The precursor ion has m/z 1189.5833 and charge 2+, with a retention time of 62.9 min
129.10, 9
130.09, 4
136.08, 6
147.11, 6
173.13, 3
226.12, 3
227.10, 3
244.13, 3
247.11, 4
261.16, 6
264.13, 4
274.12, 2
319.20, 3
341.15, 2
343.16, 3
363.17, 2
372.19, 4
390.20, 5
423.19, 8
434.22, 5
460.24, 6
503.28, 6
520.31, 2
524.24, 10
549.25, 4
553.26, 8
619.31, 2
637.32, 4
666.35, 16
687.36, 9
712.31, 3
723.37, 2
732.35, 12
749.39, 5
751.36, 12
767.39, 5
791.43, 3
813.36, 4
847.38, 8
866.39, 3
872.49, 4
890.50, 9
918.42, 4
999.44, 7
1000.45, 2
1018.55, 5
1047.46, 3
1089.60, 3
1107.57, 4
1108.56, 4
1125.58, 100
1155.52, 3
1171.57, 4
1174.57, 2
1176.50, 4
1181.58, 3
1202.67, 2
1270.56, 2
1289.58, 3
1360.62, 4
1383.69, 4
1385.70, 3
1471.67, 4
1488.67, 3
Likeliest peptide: LASYLDKVQALEEAN(deam)NDLENK - confident
Mass error: -5.4 ppm; Matched intensity: 31%; Backbone bonds with an ion: 13 of 20; Protein's organism: Homo sapiens; Precursor neutral mass: 2377.152 Da
Annotation:
147.11,y1
261.16,y2
390.20,y3
503.28,y4
732.35,y6
847.38,y7
918.42,y8
1047.46,y9
1176.50,y10
1289.58,y11
1360.62,y12
1488.67,y13
791.43,b7
890.50,b8
1018.55,b9
1089.60,b10
1202.67,b11
129.10,y1-18
130.09,y1-17
244.13,y2-17
372.19,y3-18
1471.67,y13-17
872.49,b8-18
343.16,internal-NDL
136.08,Imm-Y

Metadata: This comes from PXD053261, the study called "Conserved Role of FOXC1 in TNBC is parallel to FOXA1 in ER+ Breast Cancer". Organism: Homo sapiens. Sample conditions: strain: Hs578t; material: cells (chromatin lysate); health: triple-negative breast cancer; medium: DMEM/F-12 with 10% FBS; treatment: anti-FOXC1 pull-down; extract: RIME immunoprecipitation, on-bead tryptic digest. Protein cleavage by trypsin. These are HCD spectra acquired on Q Exactive HF.